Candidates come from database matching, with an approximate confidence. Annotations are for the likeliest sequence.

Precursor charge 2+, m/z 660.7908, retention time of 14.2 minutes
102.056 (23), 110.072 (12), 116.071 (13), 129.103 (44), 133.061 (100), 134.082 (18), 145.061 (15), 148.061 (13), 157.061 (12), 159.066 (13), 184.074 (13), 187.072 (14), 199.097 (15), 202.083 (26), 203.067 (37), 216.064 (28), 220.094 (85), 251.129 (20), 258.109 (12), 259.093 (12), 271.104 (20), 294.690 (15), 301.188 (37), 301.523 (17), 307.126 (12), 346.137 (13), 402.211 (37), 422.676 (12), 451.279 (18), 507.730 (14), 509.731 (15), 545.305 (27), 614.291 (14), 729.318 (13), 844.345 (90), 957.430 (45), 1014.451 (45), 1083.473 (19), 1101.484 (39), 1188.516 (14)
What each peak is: 133.061 y1, 220.094 y2, 307.126 y3, 402.211 b4, 614.291 b6, 729.318 b7, 844.345 b8, 422.676 b8++, 957.430 b9, 1014.451 b10, 507.730 b10++, 1101.484 b11, 1188.516 b12, 202.083 y2-H2O, 203.067 y2-NH3, 346.137 y4-H2O, 1083.473 b11-H2O, 145.061 GS internal
Best candidate: RSASPDDDLGSSN (99%)
Molecular formula: C50H81N17O25 | Monoisotopic mass: 1319.5590 Da | Precursor mass error: +6.1 ppm | Neutral mass: 1319.567 Da | Order not fixed by the main ion series: R1-S4, P5-D6

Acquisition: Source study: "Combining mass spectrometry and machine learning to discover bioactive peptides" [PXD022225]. The sample material stems from Mus musculus. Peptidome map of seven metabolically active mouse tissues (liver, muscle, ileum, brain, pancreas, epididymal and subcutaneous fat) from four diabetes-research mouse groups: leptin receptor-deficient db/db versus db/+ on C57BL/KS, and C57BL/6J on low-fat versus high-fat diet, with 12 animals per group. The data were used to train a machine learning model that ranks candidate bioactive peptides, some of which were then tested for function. Conditions of this sample: material: brain; strain: C57BL/KS; genotype: Lepr db/+; health: lean control; time: age 15 weeks. There was no protease digestion in this experiment. Fragmentation = HCD.